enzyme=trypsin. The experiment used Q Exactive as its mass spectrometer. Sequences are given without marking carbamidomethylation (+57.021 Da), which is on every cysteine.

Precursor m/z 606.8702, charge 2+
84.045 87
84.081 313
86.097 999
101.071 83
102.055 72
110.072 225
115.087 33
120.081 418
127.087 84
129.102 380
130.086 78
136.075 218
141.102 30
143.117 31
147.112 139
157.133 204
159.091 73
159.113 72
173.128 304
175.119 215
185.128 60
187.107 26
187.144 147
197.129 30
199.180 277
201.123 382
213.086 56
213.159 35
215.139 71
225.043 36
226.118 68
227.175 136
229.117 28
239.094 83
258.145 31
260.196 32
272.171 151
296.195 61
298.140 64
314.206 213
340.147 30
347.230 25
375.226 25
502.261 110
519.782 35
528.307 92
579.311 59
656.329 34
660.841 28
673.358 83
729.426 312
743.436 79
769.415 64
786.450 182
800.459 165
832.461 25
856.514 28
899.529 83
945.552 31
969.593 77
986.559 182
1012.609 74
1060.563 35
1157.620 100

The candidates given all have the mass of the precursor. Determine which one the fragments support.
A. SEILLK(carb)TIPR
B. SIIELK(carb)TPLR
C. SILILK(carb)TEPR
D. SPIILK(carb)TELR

Pick C, SILILK(carb)TEPR. Per candidate, the matched b and y ions number 2 for A, 5 for B, 9 for C and 1 for D.

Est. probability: 0.90
Peak assignments:
175.119 → y1
272.171 → y2
502.261 → y4
673.358 → y5
786.450 → y6
899.529 → y7
1012.609 → y8
201.123 → b2
314.206 → b3
656.329 → y5-NH3
769.415 → y6-NH3
296.195 → b3-H2O
173.128 → a2
84.045 → imm E-H2O
86.097 → imm L/I
102.055 → imm E